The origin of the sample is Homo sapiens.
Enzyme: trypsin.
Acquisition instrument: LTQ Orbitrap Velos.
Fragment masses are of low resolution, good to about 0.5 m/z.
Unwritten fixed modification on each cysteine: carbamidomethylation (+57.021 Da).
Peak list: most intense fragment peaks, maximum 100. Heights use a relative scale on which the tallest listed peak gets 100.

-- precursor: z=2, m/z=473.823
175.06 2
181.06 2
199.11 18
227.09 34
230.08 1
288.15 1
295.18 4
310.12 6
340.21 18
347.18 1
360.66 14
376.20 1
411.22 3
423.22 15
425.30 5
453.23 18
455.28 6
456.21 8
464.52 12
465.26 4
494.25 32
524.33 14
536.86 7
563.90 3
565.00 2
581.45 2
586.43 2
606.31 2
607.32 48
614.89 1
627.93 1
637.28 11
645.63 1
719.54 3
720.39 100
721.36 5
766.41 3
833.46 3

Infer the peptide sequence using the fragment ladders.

A precursor at m/z 473.823 with charge 2+ means a neutral mass of 945.631 Da.

y ions in order from the C-terminus, measured from water plus a proton (19.018):
y(n) 181.06: +162.04 = a gap, left open
y(n) 310.12: +129.06 = E
y(n) 423.22: +113.10 = L/I
y(n) 494.25: +71.03 = A
y(n) 607.32: +113.07 = L/I
y(n) 720.39: +113.07 = L/I
y(n) 833.46: +113.07 = L/I
Final y -> MH+: 113.18 = L/I

Here is the b series, read from the N-terminus and starting from a proton (1.007):
b2 227.09: +226.08 = possibly E + P, or L/I + L/I
b3 340.21: +113.12 = L/I
b4 453.23: +113.02 = L/I
b5 524.33: +71.10 = A
b6 637.28: +112.95 = L/I
b7 766.41: +129.13 = E
The last b ion falls 162.22 short of MH+ minus water, which corresponds to a gap, left open

Reading, N- to C-terminus: LLLLALE[162.04 Da] (unresolved stretches are given as masses). Mass does not tell L from I, so L stands for either.

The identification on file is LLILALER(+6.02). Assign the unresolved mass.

R(+6.02) accounts for the 162.04 gap (calc. 162.121).
The peptide's calculated mass is 945.632 Da.

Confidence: 99%
Peak assignments:
181.06 → y1
310.12 → y2
423.22 → y3
494.25 → y4
607.32 → y5
720.39 → y6
360.66 → y6^2+
833.46 → y7
227.09 → b2
340.21 → b3
453.23 → b4
524.33 → b5
637.28 → b6
766.41 → b7
295.18 → y5-H2O^2+
199.11 → a2
425.30 → a4
464.52 → precursor-H2O^2+
721.36 → y6 isotope